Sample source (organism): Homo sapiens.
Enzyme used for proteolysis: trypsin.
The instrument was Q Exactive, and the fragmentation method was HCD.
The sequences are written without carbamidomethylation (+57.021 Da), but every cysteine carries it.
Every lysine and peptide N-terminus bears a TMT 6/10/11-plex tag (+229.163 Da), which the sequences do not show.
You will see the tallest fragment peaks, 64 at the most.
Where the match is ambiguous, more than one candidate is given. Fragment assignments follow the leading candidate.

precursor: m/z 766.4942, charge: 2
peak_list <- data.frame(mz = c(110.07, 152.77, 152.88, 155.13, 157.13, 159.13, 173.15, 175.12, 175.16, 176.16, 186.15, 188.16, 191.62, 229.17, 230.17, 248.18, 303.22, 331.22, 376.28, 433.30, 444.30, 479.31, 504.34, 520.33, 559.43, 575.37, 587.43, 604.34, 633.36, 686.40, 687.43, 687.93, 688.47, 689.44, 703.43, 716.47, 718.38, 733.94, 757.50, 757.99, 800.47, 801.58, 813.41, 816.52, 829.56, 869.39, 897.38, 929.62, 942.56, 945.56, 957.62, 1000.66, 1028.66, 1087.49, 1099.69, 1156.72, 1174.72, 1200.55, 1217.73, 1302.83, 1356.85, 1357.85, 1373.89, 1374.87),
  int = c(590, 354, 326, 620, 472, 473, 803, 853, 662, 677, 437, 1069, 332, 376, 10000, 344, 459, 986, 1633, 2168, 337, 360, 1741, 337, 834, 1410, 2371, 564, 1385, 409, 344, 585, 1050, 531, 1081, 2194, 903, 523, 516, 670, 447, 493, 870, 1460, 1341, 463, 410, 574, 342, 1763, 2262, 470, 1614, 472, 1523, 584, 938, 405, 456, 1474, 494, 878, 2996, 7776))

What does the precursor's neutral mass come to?
Neutral mass: 1530.974 Da; formula: (m/z − 1.00728) × 2.

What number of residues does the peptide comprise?
It contains 8 residues.

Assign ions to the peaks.
376.28 -> y1 +K | 433.30 -> y2 +G | 504.34 -> y3 +A | 575.37 -> y4 +A | 703.43 -> y5 +Q | 816.52 -> y6 +L | 945.56 -> y7 +E | 587.43 -> b1 +K | 716.47 -> b2 +E | 829.56 -> b3 +L | 957.62 -> b4 +Q | 479.31 -> b4 2+ | 1028.66 -> b5 +A | 1099.69 -> b6 +A | 1156.72 -> b7 +G | 686.40 -> y5-NH3 | 559.43 -> a1 | 929.62 -> a4 | 1000.66 -> a5 | 230.17 -> intact tag

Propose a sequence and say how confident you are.
KELQAAGK
Confidence: secure

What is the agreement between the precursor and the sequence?
That is an error of +2.4 ppm, since the calculated m/z is 766.4924.

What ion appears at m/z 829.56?
The peak at m/z 829.56 comes from b3, that is, the first 3 residues (KEL), charge 1+.